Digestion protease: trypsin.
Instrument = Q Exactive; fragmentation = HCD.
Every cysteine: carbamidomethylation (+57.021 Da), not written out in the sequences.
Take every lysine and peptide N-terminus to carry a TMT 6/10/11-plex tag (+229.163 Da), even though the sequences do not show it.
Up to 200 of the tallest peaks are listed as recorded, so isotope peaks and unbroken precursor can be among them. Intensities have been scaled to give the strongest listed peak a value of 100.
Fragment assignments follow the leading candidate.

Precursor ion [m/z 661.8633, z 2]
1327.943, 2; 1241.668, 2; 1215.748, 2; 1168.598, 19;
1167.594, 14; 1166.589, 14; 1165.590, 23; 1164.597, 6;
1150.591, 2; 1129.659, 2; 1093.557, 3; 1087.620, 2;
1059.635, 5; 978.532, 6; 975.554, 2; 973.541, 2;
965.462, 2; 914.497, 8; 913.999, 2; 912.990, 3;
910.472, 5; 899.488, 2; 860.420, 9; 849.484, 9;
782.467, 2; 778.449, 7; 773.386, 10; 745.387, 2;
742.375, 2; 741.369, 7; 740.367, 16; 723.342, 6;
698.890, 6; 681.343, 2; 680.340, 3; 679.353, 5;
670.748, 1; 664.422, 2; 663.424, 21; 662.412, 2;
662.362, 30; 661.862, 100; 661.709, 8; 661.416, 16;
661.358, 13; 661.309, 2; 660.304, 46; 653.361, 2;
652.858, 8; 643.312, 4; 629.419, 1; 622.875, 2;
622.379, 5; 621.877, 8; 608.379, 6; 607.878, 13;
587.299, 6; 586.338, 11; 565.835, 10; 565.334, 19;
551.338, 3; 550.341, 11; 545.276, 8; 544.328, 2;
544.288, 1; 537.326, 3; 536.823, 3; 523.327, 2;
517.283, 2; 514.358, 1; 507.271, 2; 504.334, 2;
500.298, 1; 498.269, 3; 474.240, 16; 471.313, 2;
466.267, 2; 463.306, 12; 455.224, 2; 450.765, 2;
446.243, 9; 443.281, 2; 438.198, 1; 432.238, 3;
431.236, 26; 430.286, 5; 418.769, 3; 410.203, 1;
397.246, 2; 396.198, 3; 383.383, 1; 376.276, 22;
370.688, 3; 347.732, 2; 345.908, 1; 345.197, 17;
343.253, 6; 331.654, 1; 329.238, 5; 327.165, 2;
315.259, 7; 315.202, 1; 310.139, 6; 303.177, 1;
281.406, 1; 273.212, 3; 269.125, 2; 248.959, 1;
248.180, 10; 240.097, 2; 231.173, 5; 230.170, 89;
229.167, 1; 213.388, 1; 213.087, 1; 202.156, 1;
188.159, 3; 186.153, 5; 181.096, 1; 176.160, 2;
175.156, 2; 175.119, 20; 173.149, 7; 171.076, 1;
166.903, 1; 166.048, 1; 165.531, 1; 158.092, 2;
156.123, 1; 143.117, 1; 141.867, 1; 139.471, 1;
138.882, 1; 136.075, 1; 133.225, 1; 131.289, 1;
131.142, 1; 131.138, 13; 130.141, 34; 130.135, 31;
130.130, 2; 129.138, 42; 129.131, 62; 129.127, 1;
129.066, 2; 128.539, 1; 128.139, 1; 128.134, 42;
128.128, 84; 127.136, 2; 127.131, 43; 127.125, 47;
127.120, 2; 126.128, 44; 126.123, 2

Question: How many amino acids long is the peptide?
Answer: 8 residues long.

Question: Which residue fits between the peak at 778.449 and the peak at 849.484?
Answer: A residue mass of 71.037, that of alanine (A), matches the observed gap of 71.035.

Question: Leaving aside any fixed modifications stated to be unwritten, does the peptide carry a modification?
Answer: No, there is none to report.

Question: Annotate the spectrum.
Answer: 126.123 -> reporter ion, 126.128 -> reporter ion, 127.120 -> reporter ion, 127.125 -> reporter ion, 127.131 -> reporter ion, 127.136 -> reporter ion, 128.128 -> reporter ion, 128.134 -> reporter ion, 128.139 -> reporter ion, 129.127 -> reporter ion, 129.131 -> reporter ion, 129.138 -> reporter ion, 130.130 -> reporter ion, 130.135 -> reporter ion, 130.141 -> reporter ion, 131.138 -> reporter ion, 131.142 -> reporter ion, 230.170 -> cleaved tag, 231.173 -> cleaved tag M+1, 345.197 -> b1, 376.276 -> y1, 446.243 -> a2, 463.306 -> y2, 474.240 -> b2, 517.283 -> a3, 545.276 -> b3, 550.341 -> y3, 652.858 -> parent-H2O 2+, 653.361 -> parent-H2O 2+ M+1, 661.862 -> parent 2+, 662.362 -> parent 2+ M+1, 773.386 -> b5, 778.449 -> y5, 849.484 -> y6, 860.420 -> b6, 978.532 -> y7

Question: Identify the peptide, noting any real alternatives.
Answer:
#1 DEADLSSK	almost certain, 98%

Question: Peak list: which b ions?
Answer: b1, b2, b3, b5 and b6.

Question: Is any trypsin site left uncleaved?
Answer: Count: 0.

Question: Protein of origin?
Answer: Transmembrane protein 209 (TMEM209, Q96SK2), residues 305 to 312.

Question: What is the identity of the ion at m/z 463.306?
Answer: The m/z 463.306 peak is y2, meaning the last 2 residues (SK), charge 1+.